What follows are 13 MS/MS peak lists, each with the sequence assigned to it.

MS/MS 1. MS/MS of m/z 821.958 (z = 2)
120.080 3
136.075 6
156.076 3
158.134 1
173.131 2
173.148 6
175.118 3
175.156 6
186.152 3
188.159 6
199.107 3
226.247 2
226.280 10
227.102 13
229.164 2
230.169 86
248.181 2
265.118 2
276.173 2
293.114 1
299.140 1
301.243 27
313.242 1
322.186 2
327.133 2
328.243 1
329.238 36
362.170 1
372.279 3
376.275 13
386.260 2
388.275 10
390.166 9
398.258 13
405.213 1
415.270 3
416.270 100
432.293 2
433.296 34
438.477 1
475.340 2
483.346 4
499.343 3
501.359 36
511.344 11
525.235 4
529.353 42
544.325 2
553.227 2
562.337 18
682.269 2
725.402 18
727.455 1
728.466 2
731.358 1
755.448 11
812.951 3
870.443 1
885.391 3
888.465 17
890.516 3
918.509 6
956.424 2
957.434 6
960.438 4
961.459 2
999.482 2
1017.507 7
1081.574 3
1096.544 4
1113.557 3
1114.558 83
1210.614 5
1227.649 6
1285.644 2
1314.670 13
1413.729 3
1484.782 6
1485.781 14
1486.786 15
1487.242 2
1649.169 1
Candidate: (tmt)-VSIPEYYEGK(tmt) (99%)
Peaks accounted for: {"imm. Y": 136.075, "int PE-CO": 199.107, "int PE": 227.102, "intact tag": 230.169, "int EY-CO": 265.118, "int EY": 293.114, "int YY-CO": 299.140, "a1": 301.243, "int YY": 327.133, "b1": 329.238, "y1": 376.275, "a2": 388.275, "int PEY": 390.166, "b2-H2O": 398.258, "b2": 416.270, "y2": 433.296, "a3": 501.359, "b3-H2O": 511.344, "b3": 529.353, "y3-H2O": 544.325, "int PEYY": 553.227, "y3": 562.337, "int PEYYE": 682.269, "y4": 725.402, "a5": 727.455, "b5": 755.448, "parent-H2O²⁺": 812.951, "y5": 888.465, "a6": 890.516, "b6": 918.509, "y6": 1017.507, "b7": 1081.574, "y7-H2O": 1096.544, "y7": 1114.558, "b8": 1210.614, "y8": 1227.649, "y9": 1314.670}

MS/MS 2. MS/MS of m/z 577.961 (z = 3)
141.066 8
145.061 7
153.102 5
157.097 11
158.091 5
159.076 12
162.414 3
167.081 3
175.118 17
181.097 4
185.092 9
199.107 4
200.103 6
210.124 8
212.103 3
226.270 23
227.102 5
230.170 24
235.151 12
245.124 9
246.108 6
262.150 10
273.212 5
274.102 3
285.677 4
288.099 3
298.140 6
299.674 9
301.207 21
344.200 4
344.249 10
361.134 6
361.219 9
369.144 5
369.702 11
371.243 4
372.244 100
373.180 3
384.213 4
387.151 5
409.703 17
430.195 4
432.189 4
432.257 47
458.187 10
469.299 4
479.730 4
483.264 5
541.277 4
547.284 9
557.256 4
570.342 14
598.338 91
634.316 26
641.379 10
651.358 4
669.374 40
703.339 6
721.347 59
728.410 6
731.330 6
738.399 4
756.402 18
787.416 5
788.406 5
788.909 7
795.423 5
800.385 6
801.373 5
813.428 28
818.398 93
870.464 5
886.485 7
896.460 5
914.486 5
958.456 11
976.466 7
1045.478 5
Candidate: (tmt)-AAPEASGTPSSDAVSR (99%)
Peaks accounted for: {"int AS-H2O": 141.066, "int SG": 145.061, "int PS-CO": 157.097, "y1-NH3": 158.091, "int AS": 159.076, "int PS-H2O": 167.081, "y1": 175.118, "int TP-H2O": 181.097, "int PS": 185.092, "int TP": 199.107, "int PE": 227.102, "intact tag": 230.170, "y2-NH3": 245.124, "int SGT": 246.108, "y2": 262.150, "a1": 273.212, "int SDA": 274.102, "int APE": 298.140, "b1": 301.207, "a2": 344.249, "int SSDA": 361.134, "y3": 361.219, "b2": 372.244, "int PSSD": 387.151, "y8²⁺": 409.703, "y4": 432.257, "int PSSDA": 458.187, "b3": 469.299, "y10-H2O²⁺": 479.730, "y5": 547.284, "int PSSDAV": 557.256, "a4": 570.342, "b4": 598.338, "y6": 634.316, "a5": 641.379, "b5": 669.374, "y7-H2O": 703.339, "y7": 721.347, "a6": 728.410, "b6-H2O": 738.399, "b6": 756.402, "b7-H2O": 795.423, "y8-H2O": 800.385, "y8-NH3": 801.373, "b7": 813.428, "y8": 818.398, "b8-H2O": 896.460, "y10-H2O": 958.456, "y10": 976.466}

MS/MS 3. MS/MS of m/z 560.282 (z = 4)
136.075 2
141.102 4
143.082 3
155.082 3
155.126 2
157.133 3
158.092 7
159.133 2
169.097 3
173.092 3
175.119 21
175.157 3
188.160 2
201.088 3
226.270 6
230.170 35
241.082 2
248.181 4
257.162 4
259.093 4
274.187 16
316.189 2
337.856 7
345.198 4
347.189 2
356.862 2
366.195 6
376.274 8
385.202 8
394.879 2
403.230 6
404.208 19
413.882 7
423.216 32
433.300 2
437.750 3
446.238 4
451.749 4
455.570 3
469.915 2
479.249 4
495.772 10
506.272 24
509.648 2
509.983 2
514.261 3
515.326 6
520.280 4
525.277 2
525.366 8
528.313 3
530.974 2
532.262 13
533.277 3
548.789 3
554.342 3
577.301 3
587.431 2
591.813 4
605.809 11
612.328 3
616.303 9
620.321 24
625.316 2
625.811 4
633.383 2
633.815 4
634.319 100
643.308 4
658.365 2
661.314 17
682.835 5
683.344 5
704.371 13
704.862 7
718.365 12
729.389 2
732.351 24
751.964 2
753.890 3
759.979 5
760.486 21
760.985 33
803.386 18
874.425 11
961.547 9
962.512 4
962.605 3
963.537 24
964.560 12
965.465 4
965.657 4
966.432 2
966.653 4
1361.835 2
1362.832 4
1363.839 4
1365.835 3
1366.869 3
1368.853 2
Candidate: (tmt)-TGSRPSSHGGGGPAAAEEEVR (99%)
Peaks accounted for: {"int PA-CO": 141.102, "int AA": 143.082, "int GP": 155.082, "y1-NH3": 158.092, "int PA": 169.097, "int AE-CO": 173.092, "y1": 175.119, "int AE": 201.088, "intact tag": 230.170, "int EE-H2O": 241.082, "y2-NH3": 257.162, "int EE": 259.093, "y2": 274.187, "b4²⁺": 316.189, "b8³⁺": 347.189, "b9³⁺": 366.195, "b10³⁺": 385.202, "y3": 403.230, "b11³⁺": 404.208, "b12³⁺": 423.216, "b7²⁺": 451.749, "b13³⁺": 455.570, "b14³⁺": 479.249, "y4-H2O": 514.261, "b8²⁺": 520.280, "b9²⁺": 548.789, "b10²⁺": 577.301, "b11²⁺": 605.809, "b12-H2O²⁺": 625.316, "b12-NH3²⁺": 625.811, "b12²⁺": 634.319, "y5-H2O": 643.308, "y5": 661.314, "b14²⁺": 718.365, "y6": 732.351, "b15²⁺": 753.890, "y7": 803.386, "y8": 874.425}

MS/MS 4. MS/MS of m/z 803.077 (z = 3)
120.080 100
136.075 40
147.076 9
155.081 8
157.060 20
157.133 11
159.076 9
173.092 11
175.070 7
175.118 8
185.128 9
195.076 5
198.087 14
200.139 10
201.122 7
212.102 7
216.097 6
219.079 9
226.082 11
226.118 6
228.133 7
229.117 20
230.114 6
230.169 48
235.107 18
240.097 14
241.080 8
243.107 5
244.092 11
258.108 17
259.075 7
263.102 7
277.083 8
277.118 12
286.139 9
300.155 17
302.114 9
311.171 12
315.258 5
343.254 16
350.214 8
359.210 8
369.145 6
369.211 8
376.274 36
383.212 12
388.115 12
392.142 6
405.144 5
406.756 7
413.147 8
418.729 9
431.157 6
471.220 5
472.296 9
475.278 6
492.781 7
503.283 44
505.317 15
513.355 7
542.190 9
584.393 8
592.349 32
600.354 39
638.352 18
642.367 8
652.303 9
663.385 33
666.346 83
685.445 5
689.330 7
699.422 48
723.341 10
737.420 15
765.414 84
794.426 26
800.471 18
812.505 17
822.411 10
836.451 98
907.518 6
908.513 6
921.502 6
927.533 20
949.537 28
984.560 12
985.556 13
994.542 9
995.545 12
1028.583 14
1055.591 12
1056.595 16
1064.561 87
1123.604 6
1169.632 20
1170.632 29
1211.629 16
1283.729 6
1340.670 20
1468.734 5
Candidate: (tmt)-VLAATDLDAEEEVVAGEFGSR (90%)
Peaks accounted for: {"imm. F": 120.080, "y1": 175.118, "intact tag": 230.169, "b3": 513.355, "b4": 584.393, "y6": 652.303, "b5": 685.445, "y7": 723.341, "b6": 800.471, "y8": 822.411, "b8": 1028.583, "b12-H2O": 1468.734}

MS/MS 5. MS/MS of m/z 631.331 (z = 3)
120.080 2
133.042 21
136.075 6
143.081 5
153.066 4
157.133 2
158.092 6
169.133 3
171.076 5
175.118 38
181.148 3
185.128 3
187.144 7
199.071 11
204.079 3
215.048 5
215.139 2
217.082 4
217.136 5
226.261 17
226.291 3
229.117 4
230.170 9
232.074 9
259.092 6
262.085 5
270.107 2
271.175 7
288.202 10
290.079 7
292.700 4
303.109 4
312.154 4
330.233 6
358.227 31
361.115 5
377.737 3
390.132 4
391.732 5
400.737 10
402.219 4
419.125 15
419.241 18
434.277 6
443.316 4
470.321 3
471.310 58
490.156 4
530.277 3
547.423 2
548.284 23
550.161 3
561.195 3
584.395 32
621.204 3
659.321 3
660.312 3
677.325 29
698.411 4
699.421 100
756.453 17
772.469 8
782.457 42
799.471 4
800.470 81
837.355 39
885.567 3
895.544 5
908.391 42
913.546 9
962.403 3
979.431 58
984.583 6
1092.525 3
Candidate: (tmt)-QLLDTIAAC(cam)EEMLR (99%)
Peaks accounted for: {"imm. C(cam)": 133.042, "int AA": 143.081, "int IA-CO": 157.133, "y1-NH3": 158.092, "y1": 175.118, "int IA": 185.128, "int TI-CO": 187.144, "int DT-H2O": 199.071, "int AC(cam)-CO": 204.079, "int TI": 215.139, "int DT": 217.082, "int LD": 229.117, "intact tag": 230.170, "int AC(cam)": 232.074, "int EE": 259.092, "int C(cam)E-CO": 262.085, "y2-NH3": 271.175, "y2": 288.202, "int C(cam)E": 290.079, "int AAC(cam)": 303.109, "a1": 330.233, "b1": 358.227, "int AC(cam)E": 361.115, "int EEM": 390.132, "y3-NH3": 402.219, "y3": 419.241, "a2": 443.316, "b2": 471.310, "int AC(cam)EE": 490.156, "y4-H2O": 530.277, "y4": 548.284, "int C(cam)EEM": 550.161, "b3": 584.395, "y5-H2O": 659.321, "y5": 677.325, "b4": 699.421, "a5": 772.469, "b5-H2O": 782.457, "b5": 800.470, "y6": 837.355, "b6-H2O": 895.544, "y7": 908.391, "b6": 913.546, "y8-NH3": 962.403, "y8": 979.431, "b7": 984.583}

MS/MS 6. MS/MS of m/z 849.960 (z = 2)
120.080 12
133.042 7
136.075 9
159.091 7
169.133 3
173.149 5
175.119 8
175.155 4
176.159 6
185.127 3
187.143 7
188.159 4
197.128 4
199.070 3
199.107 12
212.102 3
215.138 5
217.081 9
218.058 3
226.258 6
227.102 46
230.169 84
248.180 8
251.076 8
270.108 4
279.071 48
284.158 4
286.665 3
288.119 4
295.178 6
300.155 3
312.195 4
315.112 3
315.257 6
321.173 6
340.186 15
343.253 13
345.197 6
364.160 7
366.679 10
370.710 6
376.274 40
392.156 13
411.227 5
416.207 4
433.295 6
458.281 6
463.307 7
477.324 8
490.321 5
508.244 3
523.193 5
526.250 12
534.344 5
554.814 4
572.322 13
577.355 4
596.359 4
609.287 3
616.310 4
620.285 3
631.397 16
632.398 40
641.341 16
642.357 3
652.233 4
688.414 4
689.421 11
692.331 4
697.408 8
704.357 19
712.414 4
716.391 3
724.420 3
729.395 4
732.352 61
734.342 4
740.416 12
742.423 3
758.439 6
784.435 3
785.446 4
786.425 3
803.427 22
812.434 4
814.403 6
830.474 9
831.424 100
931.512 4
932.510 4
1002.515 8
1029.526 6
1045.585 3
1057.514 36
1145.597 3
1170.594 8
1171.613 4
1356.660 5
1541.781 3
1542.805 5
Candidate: (tmt)-LFSFYDYASK(tmt) (90%)
Peaks accounted for: {"imm. F": 120.080, "imm. Y": 136.075, "intact tag": 230.169, "a1": 315.257, "b1": 343.253, "y1": 376.274, "y2": 463.307, "b2": 490.321, "y3": 534.344, "b3": 577.355, "y4": 697.408, "b4": 724.420, "y5": 812.434, "b6": 1002.515, "y9": 1356.660}

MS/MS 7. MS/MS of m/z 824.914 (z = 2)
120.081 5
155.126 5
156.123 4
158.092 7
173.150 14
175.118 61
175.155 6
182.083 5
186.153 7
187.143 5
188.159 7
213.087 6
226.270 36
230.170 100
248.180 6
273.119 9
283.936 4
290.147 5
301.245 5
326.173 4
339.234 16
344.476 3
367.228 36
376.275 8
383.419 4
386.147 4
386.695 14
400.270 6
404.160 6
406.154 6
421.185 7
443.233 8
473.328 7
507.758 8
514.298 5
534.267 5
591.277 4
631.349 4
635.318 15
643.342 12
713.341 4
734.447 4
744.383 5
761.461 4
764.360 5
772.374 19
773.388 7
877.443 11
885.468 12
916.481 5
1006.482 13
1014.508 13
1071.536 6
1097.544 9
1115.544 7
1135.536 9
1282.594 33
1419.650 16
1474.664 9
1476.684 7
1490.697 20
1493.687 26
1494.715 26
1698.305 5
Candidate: (tmt)-HFEELETIMDR (99%)
Peaks accounted for: {"imm. F": 120.081, "y1-NH3": 158.092, "y1": 175.118, "intact tag": 230.170, "y2-NH3": 273.119, "y2": 290.147, "a1": 339.234, "b1": 367.228, "y3-NH3": 404.160, "y3": 421.185, "b5²⁺": 443.233, "b6²⁺": 507.758, "b2": 514.298, "y4": 534.267, "y5": 635.318, "b3": 643.342, "a4": 744.383, "y6": 764.360, "b4": 772.374, "y7": 877.443, "b5": 885.468, "y8": 1006.482, "b6": 1014.508, "b7-H2O": 1097.544, "b7": 1115.544, "y9": 1135.536, "y10": 1282.594}

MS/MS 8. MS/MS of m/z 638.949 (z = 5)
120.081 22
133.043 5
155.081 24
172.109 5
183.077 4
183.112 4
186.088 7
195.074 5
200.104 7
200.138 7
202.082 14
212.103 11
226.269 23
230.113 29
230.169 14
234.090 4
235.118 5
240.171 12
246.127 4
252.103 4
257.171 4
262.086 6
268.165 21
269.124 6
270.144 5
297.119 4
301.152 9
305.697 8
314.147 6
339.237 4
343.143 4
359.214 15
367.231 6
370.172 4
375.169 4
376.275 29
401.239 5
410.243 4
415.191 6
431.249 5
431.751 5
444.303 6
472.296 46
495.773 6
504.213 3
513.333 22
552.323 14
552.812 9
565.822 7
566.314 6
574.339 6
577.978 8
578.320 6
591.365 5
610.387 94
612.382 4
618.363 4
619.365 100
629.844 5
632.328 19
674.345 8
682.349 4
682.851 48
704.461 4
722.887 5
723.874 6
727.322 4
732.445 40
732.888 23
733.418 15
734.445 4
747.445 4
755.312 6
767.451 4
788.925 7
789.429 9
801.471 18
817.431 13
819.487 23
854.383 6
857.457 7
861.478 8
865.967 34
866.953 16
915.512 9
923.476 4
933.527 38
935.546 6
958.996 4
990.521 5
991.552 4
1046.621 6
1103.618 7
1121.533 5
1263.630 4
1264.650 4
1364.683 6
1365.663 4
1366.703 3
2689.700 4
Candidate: (tmt)-EIFISNITQANPGIVTC(cam)LENHPHK(tmt) (99%)
Peaks accounted for: {"imm. F": 120.081, "imm. C(cam)": 133.043, "int PG": 155.081, "int QA-CO": 172.109, "int AN": 186.088, "int QA": 200.104, "int SN": 202.082, "int NP": 212.103, "int TQ": 230.113, "intact tag": 230.169, "int TC(cam)-CO": 234.090, "int HP": 235.118, "y2²⁺": 257.171, "int TC(cam)": 262.086, "int PGI": 268.165, "int NPG": 269.124, "int TQA": 301.152, "y3²⁺": 305.697, "int QAN": 314.147, "b1": 359.214, "int PGIV": 367.231, "int TC(cam)L": 375.169, "y1": 376.275, "int TQAN": 415.191, "y5²⁺": 431.249, "y5²⁺ 13C": 431.751, "a2": 444.303, "b2": 472.296, "y6²⁺": 495.773, "int TC(cam)LE": 504.213, "y2": 513.333, "a3": 591.365, "y3": 610.387, "b3": 619.365, "y8²⁺": 632.328, "y9-NH3²⁺": 674.345, "y9²⁺": 682.851, "y10-NH3²⁺": 723.874, "b4": 732.445, "y4": 747.445, "y11²⁺": 788.925, "y11²⁺ 13C": 789.429, "b5-H2O": 801.471, "y12²⁺": 817.431, "b5": 819.487, "y13-NH3²⁺": 857.457, "y5": 861.478, "y13²⁺": 865.967, "b6-H2O": 915.512, "b6": 933.527, "y6": 990.521, "b7": 1046.621, "y7": 1103.618, "y8": 1263.630, "y9": 1364.683}

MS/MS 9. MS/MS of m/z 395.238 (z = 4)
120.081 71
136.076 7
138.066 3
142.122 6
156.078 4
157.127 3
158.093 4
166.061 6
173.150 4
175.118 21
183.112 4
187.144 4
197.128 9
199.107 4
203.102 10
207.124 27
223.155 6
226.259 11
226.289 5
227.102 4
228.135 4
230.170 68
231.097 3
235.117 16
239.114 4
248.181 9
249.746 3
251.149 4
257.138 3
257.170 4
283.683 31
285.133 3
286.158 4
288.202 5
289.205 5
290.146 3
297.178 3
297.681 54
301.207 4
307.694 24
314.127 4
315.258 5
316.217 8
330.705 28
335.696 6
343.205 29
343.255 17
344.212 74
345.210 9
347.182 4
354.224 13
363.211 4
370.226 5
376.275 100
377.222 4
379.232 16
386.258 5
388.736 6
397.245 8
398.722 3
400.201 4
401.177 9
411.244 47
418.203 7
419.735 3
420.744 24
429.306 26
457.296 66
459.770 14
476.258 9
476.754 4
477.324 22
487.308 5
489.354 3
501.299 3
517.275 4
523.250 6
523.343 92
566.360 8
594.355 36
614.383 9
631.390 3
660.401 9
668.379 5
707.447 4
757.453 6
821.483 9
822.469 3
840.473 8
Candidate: (tmt)-NIHINPHFK(tmt) (99%)
Peaks accounted for: {"imm. F": 120.081, "int PH-CO": 207.124, "int IH-CO": 223.155, "int IN": 228.135, "intact tag": 230.170, "int PH": 235.117, "int IH": 251.149, "int HF-CO": 257.138, "int HF": 285.133, "b3²⁺": 297.681, "a1": 316.217, "y3²⁺": 330.705, "b1": 344.212, "b4²⁺": 354.224, "y1": 376.275, "y4²⁺": 379.232, "b5²⁺": 411.244, "a2": 429.306, "b2": 457.296, "b6²⁺": 459.770, "y2": 523.343, "a3": 566.360, "b3": 594.355, "y3": 660.401, "y4": 757.453, "b5": 821.483}

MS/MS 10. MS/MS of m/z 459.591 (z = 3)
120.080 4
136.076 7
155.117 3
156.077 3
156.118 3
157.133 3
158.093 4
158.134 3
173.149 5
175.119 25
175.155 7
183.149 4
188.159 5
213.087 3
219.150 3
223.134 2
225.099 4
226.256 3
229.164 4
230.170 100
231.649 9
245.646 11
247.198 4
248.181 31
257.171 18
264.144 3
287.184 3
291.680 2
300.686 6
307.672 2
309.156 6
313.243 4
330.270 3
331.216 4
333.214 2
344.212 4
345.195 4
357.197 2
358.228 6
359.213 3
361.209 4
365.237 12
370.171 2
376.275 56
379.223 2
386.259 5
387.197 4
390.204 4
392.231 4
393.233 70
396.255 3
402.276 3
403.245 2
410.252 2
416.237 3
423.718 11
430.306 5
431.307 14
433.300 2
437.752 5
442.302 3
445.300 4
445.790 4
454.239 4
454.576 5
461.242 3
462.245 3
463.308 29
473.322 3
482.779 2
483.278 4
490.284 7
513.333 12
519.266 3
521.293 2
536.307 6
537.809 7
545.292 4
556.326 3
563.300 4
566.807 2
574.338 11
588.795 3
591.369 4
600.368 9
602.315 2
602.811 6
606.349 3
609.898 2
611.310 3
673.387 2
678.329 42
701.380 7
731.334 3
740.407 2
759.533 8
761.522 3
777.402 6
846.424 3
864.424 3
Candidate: (tmt)-MTTDVSHK(tmt) (98%)
Peaks accounted for: {"intact tag": 230.170, "y2²⁺": 257.171, "y3-H2O²⁺": 291.680, "y3²⁺": 300.686, "a1": 333.214, "b1": 361.209, "y1": 376.275, "y2": 513.333, "b3-H2O": 545.292, "b3": 563.300, "y3": 600.368, "b4": 678.329, "b5": 777.402, "b6-H2O": 846.424, "b6": 864.424}

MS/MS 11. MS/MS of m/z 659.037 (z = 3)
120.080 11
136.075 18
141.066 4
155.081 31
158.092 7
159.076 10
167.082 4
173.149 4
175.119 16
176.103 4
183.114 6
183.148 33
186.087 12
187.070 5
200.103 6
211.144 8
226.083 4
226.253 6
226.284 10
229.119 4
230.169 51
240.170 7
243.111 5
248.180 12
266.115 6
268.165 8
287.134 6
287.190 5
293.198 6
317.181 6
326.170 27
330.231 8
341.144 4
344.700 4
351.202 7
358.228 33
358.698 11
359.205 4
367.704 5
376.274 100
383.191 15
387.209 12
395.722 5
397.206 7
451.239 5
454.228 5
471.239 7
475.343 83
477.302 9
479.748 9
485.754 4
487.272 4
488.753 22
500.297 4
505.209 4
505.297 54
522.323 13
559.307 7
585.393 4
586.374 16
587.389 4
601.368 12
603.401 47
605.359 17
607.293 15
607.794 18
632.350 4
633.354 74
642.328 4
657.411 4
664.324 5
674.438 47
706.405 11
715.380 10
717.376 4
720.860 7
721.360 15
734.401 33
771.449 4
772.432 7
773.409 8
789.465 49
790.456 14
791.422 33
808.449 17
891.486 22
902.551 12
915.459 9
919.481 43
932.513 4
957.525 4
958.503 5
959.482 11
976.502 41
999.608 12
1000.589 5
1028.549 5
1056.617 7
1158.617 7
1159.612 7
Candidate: (tmt)-GAFQTGQGPLDAQVK(tmt) (99%)
Peaks accounted for: {"imm. F": 120.080, "int TG-H2O": 141.066, "int GP": 155.081, "int GQ-CO": 158.092, "int TG": 159.076, "int PL-CO": 183.148, "int GQ": 186.087, "int DA": 187.070, "int AQ": 200.103, "int PL": 211.144, "int LD": 229.119, "intact tag": 230.169, "int GPL": 268.165, "int QTG": 287.134, "b1": 287.190, "int PLD": 326.170, "a2": 330.231, "b2": 358.228, "y1": 376.274, "int GPLD": 383.191, "int PLDA": 397.206, "y2": 475.343, "a3": 477.302, "b3": 505.297, "y3-H2O": 585.393, "y3-NH3": 586.374, "y3": 603.401, "a4": 605.359, "b4": 633.354, "y4-NH3": 657.411, "y4": 674.438, "a5": 706.405, "b5-NH3": 717.376, "b5": 734.401, "y5-H2O": 771.449, "y5-NH3": 772.432, "b6-H2O": 773.409, "y5": 789.465, "b6": 791.422, "a7": 891.486, "y6": 902.551, "b7": 919.481, "b8-NH3": 959.482, "b8": 976.502, "y7": 999.608, "y8": 1056.617}

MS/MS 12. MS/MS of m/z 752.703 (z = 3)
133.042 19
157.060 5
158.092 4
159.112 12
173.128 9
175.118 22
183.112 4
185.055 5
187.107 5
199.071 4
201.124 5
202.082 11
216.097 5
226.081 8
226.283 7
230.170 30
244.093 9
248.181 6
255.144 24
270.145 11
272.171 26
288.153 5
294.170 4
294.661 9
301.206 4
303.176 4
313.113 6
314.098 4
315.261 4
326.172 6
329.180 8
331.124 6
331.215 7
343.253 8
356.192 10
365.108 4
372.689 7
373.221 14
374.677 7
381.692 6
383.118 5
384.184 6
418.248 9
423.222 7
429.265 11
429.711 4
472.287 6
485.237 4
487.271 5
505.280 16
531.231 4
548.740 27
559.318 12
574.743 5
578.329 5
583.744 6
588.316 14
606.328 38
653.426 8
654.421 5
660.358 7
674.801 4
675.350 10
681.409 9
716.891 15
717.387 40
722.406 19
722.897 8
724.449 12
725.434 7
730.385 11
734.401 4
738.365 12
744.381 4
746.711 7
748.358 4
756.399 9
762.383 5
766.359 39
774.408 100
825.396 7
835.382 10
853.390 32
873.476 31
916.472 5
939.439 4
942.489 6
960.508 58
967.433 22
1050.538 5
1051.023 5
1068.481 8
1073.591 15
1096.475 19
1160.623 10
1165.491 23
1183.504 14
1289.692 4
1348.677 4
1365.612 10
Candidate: (tmt)-TSSTC(cam)SNESLSVGGTSVTPR (99%)
Peaks accounted for: {"imm. C(cam)": 133.042, "y1-NH3": 158.092, "int SV-CO": 159.112, "int SL-CO": 173.128, "y1": 175.118, "int SL-H2O": 183.112, "int SV": 187.107, "int SL": 201.124, "int SN": 202.082, "int GGT": 216.097, "int NE-H2O": 226.081, "intact tag": 230.170, "int NE": 244.093, "y2-NH3": 255.144, "int SLS-H2O": 270.145, "y2": 272.171, "int SLS": 288.153, "int SNE-H2O": 313.113, "int SNE": 331.124, "b1": 331.215, "y3-NH3": 356.192, "y3": 373.221, "b2": 418.248, "y4": 472.287, "b3-H2O": 487.271, "b3": 505.280, "y5": 559.318, "a4": 578.329, "b4-H2O": 588.316, "b4": 606.328, "y7": 717.387, "a5": 738.365, "y8-H2O": 756.399, "b5": 766.359, "y8": 774.408, "a6": 825.396, "b6-H2O": 835.382, "b6": 853.390, "y9": 873.476, "a7": 939.439, "y10-H2O": 942.489, "y10": 960.508, "b7": 967.433, "a8": 1068.481, "y11": 1073.591, "b8": 1096.475, "y12": 1160.623, "b9-H2O": 1165.491, "b9": 1183.504, "b11-H2O": 1365.612}

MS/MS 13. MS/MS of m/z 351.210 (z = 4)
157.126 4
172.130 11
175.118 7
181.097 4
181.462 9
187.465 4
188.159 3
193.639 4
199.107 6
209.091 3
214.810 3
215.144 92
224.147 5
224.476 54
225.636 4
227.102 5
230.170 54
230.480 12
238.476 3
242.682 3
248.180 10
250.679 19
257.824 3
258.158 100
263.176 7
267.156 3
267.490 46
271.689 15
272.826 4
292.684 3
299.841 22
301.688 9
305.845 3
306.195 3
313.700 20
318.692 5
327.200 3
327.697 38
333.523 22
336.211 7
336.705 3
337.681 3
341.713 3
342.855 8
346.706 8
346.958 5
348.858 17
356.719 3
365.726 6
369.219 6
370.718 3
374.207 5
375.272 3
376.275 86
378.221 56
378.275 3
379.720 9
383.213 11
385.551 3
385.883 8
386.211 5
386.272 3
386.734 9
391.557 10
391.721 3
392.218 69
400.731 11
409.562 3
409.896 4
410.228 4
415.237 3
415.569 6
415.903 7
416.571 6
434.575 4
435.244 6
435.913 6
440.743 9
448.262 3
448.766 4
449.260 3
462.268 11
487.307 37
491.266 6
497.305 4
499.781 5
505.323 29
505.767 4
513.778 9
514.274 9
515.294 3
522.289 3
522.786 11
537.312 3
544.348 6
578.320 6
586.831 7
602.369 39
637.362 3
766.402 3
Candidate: (tmt)-RREEPEK(tmt) (85%)
Peaks accounted for: {"b2³⁺": 181.462, "b1²⁺": 193.639, "int EP-CO": 199.107, "int EP-H2O": 209.091, "b3³⁺": 224.476, "int EP": 227.102, "intact tag": 230.170, "b2-NH3²⁺": 263.176, "b4³⁺": 267.490, "b2²⁺": 271.689, "y3-H2O²⁺": 292.684, "b5³⁺": 299.841, "y3²⁺": 301.688, "b3-NH3²⁺": 327.697, "b3²⁺": 336.211, "b6³⁺": 342.855, "parent-H2O⁴⁺": 346.706, "parent-H2O⁴⁺ 13C": 346.958, "y1": 376.275, "b1": 386.272, "b4-NH3²⁺": 392.218, "b4²⁺": 400.731, "b5-NH3²⁺": 440.743, "b5²⁺": 449.260, "y2-H2O": 487.307, "y6-H2O²⁺": 499.781, "b6²⁺": 513.778, "y3": 602.369}

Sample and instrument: Source organism: Homo sapiens. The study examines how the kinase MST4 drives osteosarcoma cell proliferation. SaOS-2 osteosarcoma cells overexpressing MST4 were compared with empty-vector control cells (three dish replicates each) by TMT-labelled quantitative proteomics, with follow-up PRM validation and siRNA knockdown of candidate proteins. The sample: strain: SaOS-2; material: osteosarcoma cells; tmt mix: MST4 overexpression and empty vector control, three replicates each. Enzyme: trypsin. The peptide ions were fragmented by HCD; the mass spectrometer was Orbitrap Fusion.